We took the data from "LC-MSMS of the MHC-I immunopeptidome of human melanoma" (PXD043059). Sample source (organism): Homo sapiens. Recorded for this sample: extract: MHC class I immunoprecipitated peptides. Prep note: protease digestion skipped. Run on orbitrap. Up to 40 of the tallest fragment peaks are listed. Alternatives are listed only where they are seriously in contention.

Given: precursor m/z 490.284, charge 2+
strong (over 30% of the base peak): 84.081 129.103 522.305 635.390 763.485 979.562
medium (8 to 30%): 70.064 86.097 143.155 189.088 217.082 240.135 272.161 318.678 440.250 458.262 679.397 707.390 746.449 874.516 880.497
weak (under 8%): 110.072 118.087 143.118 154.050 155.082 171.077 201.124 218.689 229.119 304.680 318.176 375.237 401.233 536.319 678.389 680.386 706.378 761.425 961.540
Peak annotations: 84.08 = imm(K-NH3) | 86.10 = imm(L/I) | 118.09 = y1 | 189.09 = a2 | 201.12 = y2-H2O | 217.08 = b2 | 375.24 = y3 | 440.25 = b4-H2O | 458.26 = b4 | 522.31 = y4 | 635.39 = y5 | 763.49 = y6 | 874.52 = y7-H2O | 979.56 = prec
Top candidate: SEKLFRTV
How sure: 0.99
Modifications: none; Theoretical neutral mass: 978.5498 Da; Matched intensity: 56%; Order not fixed by the main ion series: S1-E2, R6-T7